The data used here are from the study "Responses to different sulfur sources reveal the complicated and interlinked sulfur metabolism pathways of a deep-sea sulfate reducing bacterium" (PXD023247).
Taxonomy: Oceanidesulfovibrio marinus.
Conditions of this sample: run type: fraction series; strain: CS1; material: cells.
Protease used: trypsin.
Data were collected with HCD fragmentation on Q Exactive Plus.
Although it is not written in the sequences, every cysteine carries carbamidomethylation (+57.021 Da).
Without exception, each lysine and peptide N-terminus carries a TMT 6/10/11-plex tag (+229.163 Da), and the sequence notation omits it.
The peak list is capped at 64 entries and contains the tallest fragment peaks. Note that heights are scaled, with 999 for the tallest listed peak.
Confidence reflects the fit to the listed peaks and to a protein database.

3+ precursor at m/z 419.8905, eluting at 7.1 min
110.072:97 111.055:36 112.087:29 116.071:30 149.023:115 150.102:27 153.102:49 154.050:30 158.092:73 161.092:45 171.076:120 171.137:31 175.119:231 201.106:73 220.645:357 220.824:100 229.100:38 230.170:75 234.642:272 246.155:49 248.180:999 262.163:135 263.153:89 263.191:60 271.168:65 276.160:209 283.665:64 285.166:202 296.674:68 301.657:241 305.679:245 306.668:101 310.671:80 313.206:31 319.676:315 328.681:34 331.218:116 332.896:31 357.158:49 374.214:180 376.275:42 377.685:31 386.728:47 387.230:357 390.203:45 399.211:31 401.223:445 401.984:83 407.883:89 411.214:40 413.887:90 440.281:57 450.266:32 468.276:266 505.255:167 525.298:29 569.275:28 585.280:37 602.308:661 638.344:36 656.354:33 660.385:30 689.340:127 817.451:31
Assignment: THTSPMQAR - very high, 99%
Chemical formula: C49[13C]4H89N16[15N]O16S
Share of listed intensity explained: 47%
Bond coverage: 8 of 8
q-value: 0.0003
Protein match: Phenylalanine--tRNA ligase alpha subunit (pheS, A0ABX6NIE3)
Protein's organism: Oceanidesulfovibrio marinus
Residues whose order the peaks leave open: none
Interpreted peaks:
  175.119 y1 +R
  246.155 y2 +A
  374.214 y3 +Q
  505.255 y4 +M
  602.308 y5 +P
  301.657 y5^2
  689.340 y6 +S
  331.218 b1 +T
  468.276 b2 +H
  234.642 b2^2
  285.166 b3^2 +T
  656.354 b4 +S
  328.681 b4^2
  158.092 y1-17
  585.280 y5-17
  450.266 b2-18
  276.160 b3-18^2
  638.344 b4-18
  319.676 b4-18^2
  440.281 a2
  413.887 prec-18^3
  201.106 int(PM-28)
  229.100 int(PM)
  357.158 int(PMQ)
  110.072 H immonium
  112.087 R-17 immonium
  230.170 intact tag